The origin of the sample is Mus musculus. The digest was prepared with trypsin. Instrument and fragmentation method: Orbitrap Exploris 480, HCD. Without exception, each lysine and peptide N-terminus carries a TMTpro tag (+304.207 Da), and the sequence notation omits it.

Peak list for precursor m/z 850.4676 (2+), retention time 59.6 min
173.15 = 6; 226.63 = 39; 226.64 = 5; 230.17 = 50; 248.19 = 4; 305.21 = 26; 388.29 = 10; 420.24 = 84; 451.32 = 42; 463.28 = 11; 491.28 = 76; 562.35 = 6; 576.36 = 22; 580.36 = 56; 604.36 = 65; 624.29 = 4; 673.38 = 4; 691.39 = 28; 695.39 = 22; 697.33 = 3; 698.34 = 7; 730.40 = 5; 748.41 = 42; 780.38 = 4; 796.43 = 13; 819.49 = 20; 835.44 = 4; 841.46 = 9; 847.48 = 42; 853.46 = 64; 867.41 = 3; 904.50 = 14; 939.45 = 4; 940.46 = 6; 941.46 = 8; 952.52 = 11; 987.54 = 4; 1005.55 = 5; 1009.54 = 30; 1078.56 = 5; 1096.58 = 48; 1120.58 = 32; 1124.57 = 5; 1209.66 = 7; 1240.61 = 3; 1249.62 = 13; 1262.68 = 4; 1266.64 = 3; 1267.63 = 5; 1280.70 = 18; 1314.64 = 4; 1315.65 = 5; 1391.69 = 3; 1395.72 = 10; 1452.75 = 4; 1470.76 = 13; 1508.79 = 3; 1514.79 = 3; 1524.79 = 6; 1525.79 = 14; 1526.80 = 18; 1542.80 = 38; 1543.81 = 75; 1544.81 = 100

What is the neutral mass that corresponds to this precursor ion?
By the relation M = (m/z − 1.00728) × 2, M is 1698.921 Da.

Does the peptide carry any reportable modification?
Nope.

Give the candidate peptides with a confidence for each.
DAISGVGTDEK
Match confidence: 99%

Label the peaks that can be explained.
ion	m/z
tag ion	305.21
b1	420.24
y1	451.32
a2	463.28
b2	491.28
y2-H2O	562.35
a3	576.36
y2	580.36
b3	604.36
b4-H2O	673.38
b4	691.39
y3	695.39
b5-H2O	730.40
b5	748.41
y4	796.43
a6	819.49
y5-H2O	835.44
precursor-H2O^2	841.46
b6	847.48
y5	853.46
b7	904.50
y6	952.52
b8-H2O	987.54
b8	1005.55
y7	1009.54
y8-H2O	1078.56
y8	1096.58
b9	1120.58
y9	1209.66
b10	1249.62
y10-H2O	1262.68
y10	1280.70

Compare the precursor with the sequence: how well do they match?
The error is -4.6 ppm relative to the theoretical m/z of 850.4715.